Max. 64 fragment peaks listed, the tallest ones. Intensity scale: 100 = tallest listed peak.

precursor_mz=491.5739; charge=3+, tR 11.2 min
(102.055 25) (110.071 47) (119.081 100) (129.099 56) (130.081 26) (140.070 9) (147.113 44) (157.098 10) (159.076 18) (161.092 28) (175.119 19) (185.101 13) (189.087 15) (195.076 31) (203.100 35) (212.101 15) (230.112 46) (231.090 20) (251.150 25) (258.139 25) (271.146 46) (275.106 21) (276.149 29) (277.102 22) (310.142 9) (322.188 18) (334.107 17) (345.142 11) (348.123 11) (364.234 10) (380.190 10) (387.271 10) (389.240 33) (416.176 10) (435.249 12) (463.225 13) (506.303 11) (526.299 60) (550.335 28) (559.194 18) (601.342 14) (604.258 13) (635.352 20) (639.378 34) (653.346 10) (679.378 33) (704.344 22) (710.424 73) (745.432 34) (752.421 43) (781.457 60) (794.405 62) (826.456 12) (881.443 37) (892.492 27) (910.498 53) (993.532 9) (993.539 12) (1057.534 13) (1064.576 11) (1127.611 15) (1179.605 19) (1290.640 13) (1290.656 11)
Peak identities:
ion	m/z
Imm-E	102.055
Imm-H	110.071
y1	147.113
b2-H2O	212.101
b2	230.112
int. ALH	322.188
int. DAM[+15.9949]	334.107
b3	345.142
int. AM[+15.9949]E	348.123
int. LHL	364.234
int. HLE	380.190
y3	389.240
b4	416.176
y4	526.299
y5	639.378
y6	710.424
y7	781.457
y8-H2O	892.492
y8	910.498
y9-CH4SO	993.539
y9	1057.534
y10-CH4SO	1064.576
y11-CH4SO	1179.605
Proposed sequence: TQDAM[+15.9949]EAALHLEK (0.99)
Mods: oxidation on M5; Molecular formula: C61H101N17O23S; Mass error: +1.5 ppm

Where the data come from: Digestion: trypsin.